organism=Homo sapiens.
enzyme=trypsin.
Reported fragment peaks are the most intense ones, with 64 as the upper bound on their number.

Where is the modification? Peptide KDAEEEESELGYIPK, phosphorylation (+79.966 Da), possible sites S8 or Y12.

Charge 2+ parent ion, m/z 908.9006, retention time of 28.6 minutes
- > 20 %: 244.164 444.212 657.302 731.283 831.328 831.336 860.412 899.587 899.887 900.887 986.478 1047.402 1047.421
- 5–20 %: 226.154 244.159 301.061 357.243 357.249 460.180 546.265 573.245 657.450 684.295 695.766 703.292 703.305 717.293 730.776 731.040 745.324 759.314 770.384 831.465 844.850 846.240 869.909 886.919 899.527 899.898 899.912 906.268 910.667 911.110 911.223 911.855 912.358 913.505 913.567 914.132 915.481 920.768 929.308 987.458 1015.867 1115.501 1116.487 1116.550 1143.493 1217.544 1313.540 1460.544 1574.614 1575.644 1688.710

Evidence: y5 at 657.302, y6 at 770.384 and b9 at 1047.402. Fits Y12. Does not fit S8. Y12 is the site: KDAEEEESELGY(ph)IPK.

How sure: 99%
Peaks accounted for: 244.164 y2 +PK | 357.249 y3 +I | 657.302 y5 +GY(ph) | 770.384 y6 +L | 1115.501 y9 +ESE | 1688.710 y14 | 844.850 y14++ | 444.212 b4 | 573.245 b5 +E | 831.336 b7 +EE | 1047.402 b9 +SE | 1460.544 b12 +LGY(ph) | 730.776 b12++ | 226.154 y2-H2O | 899.898 parent-H2O++ | 731.283 b12++ iso1